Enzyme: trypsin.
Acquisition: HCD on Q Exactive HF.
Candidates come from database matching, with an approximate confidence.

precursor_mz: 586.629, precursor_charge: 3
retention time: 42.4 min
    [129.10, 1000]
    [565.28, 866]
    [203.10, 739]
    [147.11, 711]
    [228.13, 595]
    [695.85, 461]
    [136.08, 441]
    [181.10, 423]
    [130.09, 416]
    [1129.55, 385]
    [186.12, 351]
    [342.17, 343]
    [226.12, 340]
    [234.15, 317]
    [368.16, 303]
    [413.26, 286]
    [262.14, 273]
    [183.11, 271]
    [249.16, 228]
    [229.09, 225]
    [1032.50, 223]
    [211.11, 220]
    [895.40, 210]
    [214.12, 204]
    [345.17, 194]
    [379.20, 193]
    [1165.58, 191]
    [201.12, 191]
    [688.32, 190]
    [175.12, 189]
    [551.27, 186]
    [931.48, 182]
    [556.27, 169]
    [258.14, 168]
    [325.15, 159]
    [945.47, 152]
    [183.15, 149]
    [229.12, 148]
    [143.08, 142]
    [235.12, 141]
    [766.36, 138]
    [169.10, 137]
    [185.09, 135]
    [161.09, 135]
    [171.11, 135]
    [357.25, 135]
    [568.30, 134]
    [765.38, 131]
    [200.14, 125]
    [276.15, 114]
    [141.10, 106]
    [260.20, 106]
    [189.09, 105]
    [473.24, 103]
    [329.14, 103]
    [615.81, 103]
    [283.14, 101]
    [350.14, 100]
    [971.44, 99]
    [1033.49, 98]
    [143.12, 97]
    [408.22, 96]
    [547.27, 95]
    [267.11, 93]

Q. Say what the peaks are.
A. y1 = 147.11; y2 = 234.15; y5 = 551.27; y6 = 688.32; y9 = 945.47; y9 2+ = 473.24; y10 = 1032.50; y11 = 1129.55; y11 2+ = 565.28; y12 2+ = 615.81; b2 = 228.13; b3 = 342.17; y1-H2O = 129.10; y1-NH3 = 130.09; y11-H2O 2+ = 556.27; b2-NH3 = 211.11; b3-NH3 = 325.15; a2 = 200.14; internal GSL = 258.14; internal PSGS = 329.14

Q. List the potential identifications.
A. LNNVSTPSGSLHTSESK
How sure: 99%
Alternatives: -